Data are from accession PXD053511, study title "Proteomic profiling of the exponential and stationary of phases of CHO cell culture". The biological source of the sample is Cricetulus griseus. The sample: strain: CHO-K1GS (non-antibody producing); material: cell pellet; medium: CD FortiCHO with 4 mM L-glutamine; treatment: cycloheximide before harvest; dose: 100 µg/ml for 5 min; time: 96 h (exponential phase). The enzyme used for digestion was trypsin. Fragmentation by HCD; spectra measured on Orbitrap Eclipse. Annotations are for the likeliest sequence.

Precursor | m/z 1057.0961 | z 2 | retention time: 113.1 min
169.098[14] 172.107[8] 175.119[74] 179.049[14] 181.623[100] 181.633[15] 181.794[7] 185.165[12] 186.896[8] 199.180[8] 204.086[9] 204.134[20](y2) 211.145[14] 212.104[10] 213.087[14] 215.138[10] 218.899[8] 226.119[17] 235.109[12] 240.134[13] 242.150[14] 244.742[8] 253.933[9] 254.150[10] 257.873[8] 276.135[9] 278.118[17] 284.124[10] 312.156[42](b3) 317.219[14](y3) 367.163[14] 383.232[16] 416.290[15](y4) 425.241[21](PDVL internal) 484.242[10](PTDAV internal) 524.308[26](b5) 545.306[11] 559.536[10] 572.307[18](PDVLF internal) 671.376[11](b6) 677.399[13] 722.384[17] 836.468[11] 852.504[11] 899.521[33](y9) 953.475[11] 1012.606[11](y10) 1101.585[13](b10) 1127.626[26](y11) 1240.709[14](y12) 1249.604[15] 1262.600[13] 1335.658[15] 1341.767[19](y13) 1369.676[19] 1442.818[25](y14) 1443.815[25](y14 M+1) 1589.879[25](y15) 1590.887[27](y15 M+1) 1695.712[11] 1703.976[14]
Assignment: VPDVLFTTIDLPTDAVVIGK (prob. 98%)
Chemical formula: C98H161N21O30 | Calculated mass: 2112.1718 Da | Precursor error: +2.8 ppm | Explained intensity: 38% | Cleavages seen: 11 of 19 | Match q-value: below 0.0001 | Order taken from the database: V1-D3, V4-L5, P12-V16, G19-K20